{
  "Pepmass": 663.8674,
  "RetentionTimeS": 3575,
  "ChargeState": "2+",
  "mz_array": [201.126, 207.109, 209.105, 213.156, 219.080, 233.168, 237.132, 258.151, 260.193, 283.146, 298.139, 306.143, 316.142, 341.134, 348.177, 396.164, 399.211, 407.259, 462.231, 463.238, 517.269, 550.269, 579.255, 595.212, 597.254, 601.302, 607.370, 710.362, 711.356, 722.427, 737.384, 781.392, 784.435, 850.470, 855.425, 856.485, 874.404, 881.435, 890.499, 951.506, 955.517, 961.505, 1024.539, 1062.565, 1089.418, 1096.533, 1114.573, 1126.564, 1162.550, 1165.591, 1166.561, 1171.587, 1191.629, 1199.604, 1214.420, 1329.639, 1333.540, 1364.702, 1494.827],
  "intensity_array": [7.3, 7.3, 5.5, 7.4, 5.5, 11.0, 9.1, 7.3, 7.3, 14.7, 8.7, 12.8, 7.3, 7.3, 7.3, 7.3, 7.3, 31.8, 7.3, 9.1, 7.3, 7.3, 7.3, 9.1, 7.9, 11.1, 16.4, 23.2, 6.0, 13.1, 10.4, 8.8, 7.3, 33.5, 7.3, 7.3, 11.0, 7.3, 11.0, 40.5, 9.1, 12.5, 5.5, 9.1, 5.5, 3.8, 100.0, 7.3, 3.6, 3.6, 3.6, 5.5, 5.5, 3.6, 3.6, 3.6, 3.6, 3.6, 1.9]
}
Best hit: LVYTQDSIFIK
Probability correct: 99%
Alternative assignments: none
Modifications: none
Chemical formula: C63H99N13O18
Calculated monoisotopic mass: 1325.7231 Da
Backbone bonds with an ion: 6 of 10
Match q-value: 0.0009
Measured neutral mass: 1325.720 Da
Order taken from the database: L1-V2, Q5-D6, S7-I8, I10-K11
Matched peaks:
| m/z | ion |
|---|---|
| 213.156 | b2 |
| 260.193 | y2 |
| 407.259 | y3 |
| 607.370 | y5 |
| 850.470 | y7 |
| 951.506 | y8 |
| 1096.533 | y9-18 |
| 1114.573 | y9 |

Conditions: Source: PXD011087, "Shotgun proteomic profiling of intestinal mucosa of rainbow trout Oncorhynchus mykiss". Source species: Oncorhynchus mykiss. Sample details: material: posterior intestinal mucosa; treatment: Yersinia ruckeri biotype 2 (A7959-11) bath exposure; time: 3 days post exposure; extract: FASP tryptic digest. Protein cleavage by trypsin. Instrument = TripleTOF 5600.